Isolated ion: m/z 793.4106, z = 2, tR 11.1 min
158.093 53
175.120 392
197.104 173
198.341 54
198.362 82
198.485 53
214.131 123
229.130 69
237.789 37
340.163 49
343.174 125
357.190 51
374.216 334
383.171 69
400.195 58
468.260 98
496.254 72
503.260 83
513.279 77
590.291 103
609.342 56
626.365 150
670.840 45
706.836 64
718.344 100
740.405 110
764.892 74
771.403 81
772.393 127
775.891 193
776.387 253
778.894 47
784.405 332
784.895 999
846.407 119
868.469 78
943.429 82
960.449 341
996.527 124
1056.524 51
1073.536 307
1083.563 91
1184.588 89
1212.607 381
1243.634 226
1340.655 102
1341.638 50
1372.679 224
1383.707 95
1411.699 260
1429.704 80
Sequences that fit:
1. GREGIINQQSEQAR [secure, 99%]
Modified residues: none | Elemental formula: C63H108N24O24 | Theoretical neutral mass: 1584.7968 Da | Mass error: +6.2 ppm | Matched intensity: 82% | Bond coverage: 13 of 13 | Protein: Nuclease SbcCD subunit C (SAMN02745219_01960, A0A1M6HAC5) | Residues: 62-75 | Precursor neutral mass: 1584.807 Da | Order not fixed by the main ion series: none
Assigned peaks: {"y1-NH3+": 158.093, "y1+": 175.120, "b2-NH3+": 197.104, "b2+": 214.131, "y2-NH3+": 229.130, "b3+": 343.174, "y3-NH3+": 357.190, "y3+": 374.216, "b4-NH3+": 383.171, "b4+": 400.195, "b5-NH3+": 496.254, "y4+": 503.260, "b5+": 513.279, "y5+": 590.291, "b6-NH3+": 609.342, "b6+": 626.365, "b12++": 670.840, "y6+": 718.344, "b7+": 740.405, "y13++": 764.892, "precursor-H2O++": 784.405, "precursor-NH3++": 784.895, "y7+": 846.407, "b8+": 868.469, "y8-NH3+": 943.429, "y8+": 960.449, "b9+": 996.527, "y9-NH3+": 1056.524, "y9+": 1073.536, "b10+": 1083.563, "b11+": 1212.607, "y11+": 1243.634, "b12+": 1340.655, "y12+": 1372.679, "a13+": 1383.707, "b13+": 1411.699}

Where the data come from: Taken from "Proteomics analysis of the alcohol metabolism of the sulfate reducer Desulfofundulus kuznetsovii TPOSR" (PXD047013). Species: Desulfofundulus sp. TPOSR. Recorded for this sample: strain: TPOSR (DSM 110707); genome: GCF_011393055.1; material: cells; treatment: lactate (20 mM) as electron donor; time: mid-exponential phase. Protease used: trypsin. Acquired on Orbitrap Exploris 480 with HCD.